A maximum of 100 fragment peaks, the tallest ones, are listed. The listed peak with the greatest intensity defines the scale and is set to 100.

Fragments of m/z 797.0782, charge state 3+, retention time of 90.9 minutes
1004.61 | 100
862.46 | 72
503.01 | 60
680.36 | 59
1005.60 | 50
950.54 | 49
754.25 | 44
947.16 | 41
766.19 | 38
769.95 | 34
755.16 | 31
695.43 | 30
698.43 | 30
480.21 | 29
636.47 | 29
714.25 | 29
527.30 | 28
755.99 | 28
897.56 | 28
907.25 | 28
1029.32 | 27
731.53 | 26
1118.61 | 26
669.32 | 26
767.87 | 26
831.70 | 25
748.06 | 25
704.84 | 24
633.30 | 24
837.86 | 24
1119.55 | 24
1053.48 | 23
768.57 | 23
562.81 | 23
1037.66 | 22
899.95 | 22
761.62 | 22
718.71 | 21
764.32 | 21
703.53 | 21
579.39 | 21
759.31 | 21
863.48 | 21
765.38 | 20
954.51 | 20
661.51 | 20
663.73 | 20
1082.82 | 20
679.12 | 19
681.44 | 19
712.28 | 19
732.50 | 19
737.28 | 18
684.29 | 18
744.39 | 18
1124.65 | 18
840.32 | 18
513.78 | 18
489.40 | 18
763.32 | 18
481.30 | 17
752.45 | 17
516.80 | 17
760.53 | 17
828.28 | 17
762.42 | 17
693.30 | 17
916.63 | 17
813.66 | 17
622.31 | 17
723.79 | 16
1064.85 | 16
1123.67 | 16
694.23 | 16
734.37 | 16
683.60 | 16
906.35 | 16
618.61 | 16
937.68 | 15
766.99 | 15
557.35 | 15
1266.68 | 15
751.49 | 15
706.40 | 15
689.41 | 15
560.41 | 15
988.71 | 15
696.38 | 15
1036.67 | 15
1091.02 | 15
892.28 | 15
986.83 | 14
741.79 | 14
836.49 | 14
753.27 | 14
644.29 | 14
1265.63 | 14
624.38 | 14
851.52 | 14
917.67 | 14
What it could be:
1. LIGDAAK(+43.01)NQVAM(+15.99)NPINTVFDAK, probability 0.85
2. another sequence or form, probability 0.15
Share of listed intensity explained: 24%
Bonds covered: 8 of 21
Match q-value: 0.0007
Observed mass: 2388.213 Da
Order not shown by the fragments: L1-Q9, P14-N16, F19-K22
Assignments: 480.21 y4, 579.39 y5, 680.36 y6, 1004.61 y9, 503.01 y9++, 1118.61 y10, 1265.63 y11, 633.30 y11++, 954.51 b9, 527.30 b10++, 1124.65 b11, 562.81 b11++, 636.47 b12++, 693.30 b13++, 1053.48 b10 or y19++, 681.44 y6 13C, 1005.60 y9 13C

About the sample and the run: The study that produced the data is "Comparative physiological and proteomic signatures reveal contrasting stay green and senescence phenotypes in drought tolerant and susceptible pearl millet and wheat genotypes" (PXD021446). Species in the dataset: Triticum aestivum and [Pennisetum] glaucum subsp. monodii. Recorded for this sample: extract: total protein, SDS-PAGE pre-fractionated, in-gel tryptic digest. Proteins were subjected to digestion with trypsin. Fragment spectra were generated by CID and measured on LTQ Orbitrap Elite. Fragment tolerance: 0.5 m/z.